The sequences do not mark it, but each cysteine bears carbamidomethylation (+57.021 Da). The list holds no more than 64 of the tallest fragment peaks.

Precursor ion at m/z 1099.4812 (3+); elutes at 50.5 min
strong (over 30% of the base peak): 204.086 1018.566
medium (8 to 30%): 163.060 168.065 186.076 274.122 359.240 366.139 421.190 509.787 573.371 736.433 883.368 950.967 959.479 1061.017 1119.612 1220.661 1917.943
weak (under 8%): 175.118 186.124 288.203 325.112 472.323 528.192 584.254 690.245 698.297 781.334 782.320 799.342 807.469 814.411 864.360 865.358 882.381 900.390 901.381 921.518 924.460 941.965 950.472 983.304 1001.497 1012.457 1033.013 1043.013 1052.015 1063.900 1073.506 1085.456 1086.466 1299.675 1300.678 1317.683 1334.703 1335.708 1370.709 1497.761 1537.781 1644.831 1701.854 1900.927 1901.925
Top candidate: LCFYN[Glycan:HexNAc2Hex6]TTPNAYTLALR
Match confidence: 0.90
Close rivals: none found
Mods: an N-glycan of composition HexNAc2Hex6 on N5
Chemical formula: C139H218N24O65S
Monoisotopic mass: 3295.4212 Da
Mass error: +0.2 ppm
Backbone bonds with an ion: 14 of 15
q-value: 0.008
Protein's organism: Arabidopsis thaliana
Precursor neutral mass: 3295.422 Da
Order taken from the database: L1-C2
Fragment matches: oxonium HexNAc-2H2O at 168.065 | y1 at 175.118 | oxonium HexNAc-H2O at 186.076 | oxonium HexNAc at 204.086 | b2 at 274.122 | y2 at 288.203 | y3 at 359.240 | oxonium HexHexNAc at 366.139 | b3 at 421.190 | y4 at 472.323 | y9 2+ at 509.787 | oxonium Hex2HexNAc at 528.192 | y5 at 573.371 | b4 at 584.254 | b5 at 698.297 | y6 at 736.433 | b6-H2O at 781.334 | b6-NH3 at 782.320 | b6 at 799.342 | y7 at 807.469 | y14-NH3 2+ at 814.411 | b7-H2O at 882.381 | b7-NH3 at 883.368 | b7 at 900.390 | y8 at 921.518 | Y0 2+ at 959.479 | y9 at 1018.566 | Y1 2+ at 1061.017 | y10 at 1119.612 | y11 at 1220.661 | y12-NH3 at 1317.683 | y12 at 1334.703 | y12 isotope at 1335.708 | y13 at 1497.761 | y14 at 1644.831 | Y0 at 1917.943

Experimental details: The sample was taken from Arabidopsis thaliana. Recorded for this sample: material: seedlings, MIK2-HA gel band; genotype: 35S::MIK2-HA overexpression; time: 2 weeks; medium: 1/2 MS plates; extract: anti-HA immunoprecipitation, in-gel trypsin digest. The protease here was trypsin. Fragmentation by HCD; spectra measured on Orbitrap Fusion Lumos.